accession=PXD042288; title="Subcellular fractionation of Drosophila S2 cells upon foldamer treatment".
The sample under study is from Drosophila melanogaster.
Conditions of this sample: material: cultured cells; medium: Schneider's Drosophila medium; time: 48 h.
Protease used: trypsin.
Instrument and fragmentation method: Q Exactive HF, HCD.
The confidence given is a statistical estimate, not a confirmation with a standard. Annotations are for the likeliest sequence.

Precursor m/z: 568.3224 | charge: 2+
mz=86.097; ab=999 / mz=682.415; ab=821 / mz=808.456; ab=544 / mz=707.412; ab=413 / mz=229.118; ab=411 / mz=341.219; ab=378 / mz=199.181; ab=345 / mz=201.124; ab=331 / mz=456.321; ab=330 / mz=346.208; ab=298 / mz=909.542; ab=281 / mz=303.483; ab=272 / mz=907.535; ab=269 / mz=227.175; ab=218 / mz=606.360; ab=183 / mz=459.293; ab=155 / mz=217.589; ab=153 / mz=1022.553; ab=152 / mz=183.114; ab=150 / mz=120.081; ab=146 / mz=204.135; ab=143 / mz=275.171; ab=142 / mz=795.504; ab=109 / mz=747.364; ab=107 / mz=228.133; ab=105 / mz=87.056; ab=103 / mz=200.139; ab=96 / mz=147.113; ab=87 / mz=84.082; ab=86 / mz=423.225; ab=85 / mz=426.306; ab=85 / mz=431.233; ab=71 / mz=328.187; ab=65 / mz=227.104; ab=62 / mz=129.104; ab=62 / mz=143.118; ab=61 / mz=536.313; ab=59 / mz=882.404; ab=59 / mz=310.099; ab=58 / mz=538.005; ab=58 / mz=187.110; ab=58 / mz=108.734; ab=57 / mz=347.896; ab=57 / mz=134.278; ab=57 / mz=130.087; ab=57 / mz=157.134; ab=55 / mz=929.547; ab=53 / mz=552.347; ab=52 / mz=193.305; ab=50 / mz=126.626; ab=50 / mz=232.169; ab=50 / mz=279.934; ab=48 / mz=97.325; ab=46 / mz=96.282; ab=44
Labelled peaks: {"y1 +K": 147.113, "y2 +G": 204.135, "y3 +A": 275.171, "y4 +A": 346.208, "y5 +I": 459.293, "y6 +F": 606.360, "y7 +T": 707.412, "y8 +T": 808.456, "y9 +V": 907.535, "y10 +D": 1022.553, "b2 +LD": 229.118, "b3 +V": 328.187, "y1-H2O": 129.104, "y1-NH3": 130.087, "y2-NH3": 187.110, "a2": 201.124, "imm(K-NH3)": 84.082, "imm(L/I)": 86.097, "imm(F)": 120.081}
Peptide: LDVTTFIAAGK
How sure: high
Not ruled out: nothing close
Calculated monoisotopic mass: 1134.6285 Da
Share of listed intensity explained: 50%
Protein match: Cystathionine beta-synthase (Cbs, Q9VRD9)
Organism: Drosophila melanogaster
Probably co-isolated: LLNLPEPVIK (2+), giving b2 227.175, b3 341.219, y4 456.321, y6 682.415, y7 795.504, y8 909.542